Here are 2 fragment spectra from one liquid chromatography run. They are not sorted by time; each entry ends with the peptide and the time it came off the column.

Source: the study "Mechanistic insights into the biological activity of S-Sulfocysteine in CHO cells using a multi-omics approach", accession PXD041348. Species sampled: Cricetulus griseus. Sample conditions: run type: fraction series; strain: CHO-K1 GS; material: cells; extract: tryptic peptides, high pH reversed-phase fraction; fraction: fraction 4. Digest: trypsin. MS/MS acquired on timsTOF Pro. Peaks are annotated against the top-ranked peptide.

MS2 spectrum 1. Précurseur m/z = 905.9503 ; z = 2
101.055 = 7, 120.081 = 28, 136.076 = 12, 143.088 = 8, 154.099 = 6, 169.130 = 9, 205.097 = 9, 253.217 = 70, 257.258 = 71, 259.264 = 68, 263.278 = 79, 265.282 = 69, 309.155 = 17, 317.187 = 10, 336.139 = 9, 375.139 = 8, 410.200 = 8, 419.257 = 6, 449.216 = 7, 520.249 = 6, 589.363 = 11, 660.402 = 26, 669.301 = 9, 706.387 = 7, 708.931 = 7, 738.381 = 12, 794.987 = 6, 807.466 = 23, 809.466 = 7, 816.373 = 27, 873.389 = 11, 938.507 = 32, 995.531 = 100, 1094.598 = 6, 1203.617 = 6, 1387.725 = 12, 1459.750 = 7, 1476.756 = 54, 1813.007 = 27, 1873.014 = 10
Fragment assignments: y1 +W 205.10, y2 +M 336.14, y7 816.37, y8 +G 873.39, b1 +[+304.2071]-N 419.26, b3 +GI 589.36, b4 +A 660.40, b5 +F 807.47, b6 +M 938.51, b7 +G 995.53, internal PPSQ 410.20, F immonium 120.08
Rank 1: [+304.2071]-NGIAFMGPPSQAMW
Estimated confidence: 99%
Not ruled out: none
Recorded at 159.1 min

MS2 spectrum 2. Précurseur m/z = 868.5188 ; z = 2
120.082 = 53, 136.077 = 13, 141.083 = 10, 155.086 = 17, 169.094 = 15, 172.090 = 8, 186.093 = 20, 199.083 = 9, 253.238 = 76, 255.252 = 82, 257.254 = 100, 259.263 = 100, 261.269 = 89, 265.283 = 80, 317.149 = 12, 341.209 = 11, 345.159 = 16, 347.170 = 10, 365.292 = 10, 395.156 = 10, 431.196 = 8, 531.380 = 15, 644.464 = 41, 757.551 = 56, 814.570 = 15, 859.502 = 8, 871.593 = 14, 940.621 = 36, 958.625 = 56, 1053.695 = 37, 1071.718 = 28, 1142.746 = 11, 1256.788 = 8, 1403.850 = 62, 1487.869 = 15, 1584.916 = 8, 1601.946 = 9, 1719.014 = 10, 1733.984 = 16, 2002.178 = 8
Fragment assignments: b2 +[+304.2071]-IL 531.38, b3 +I 644.46, b4 +I 757.55, b5 +G 814.57, b6 +G 871.59, b7 +S 958.63, b8 +I 1071.72, b9 +A 1142.75, b10 +N 1256.79, b11 +F 1403.85, b7-H2O 940.62, b8-H2O 1053.70, b12-NH3 1487.87, precursor-H2O 2+ 859.50, F immonium 120.08
Rank 1: [+304.2071]-ILIIGGSIANFTNV
Estimated confidence: 99%
Not ruled out: none
Recorded at 173.0 min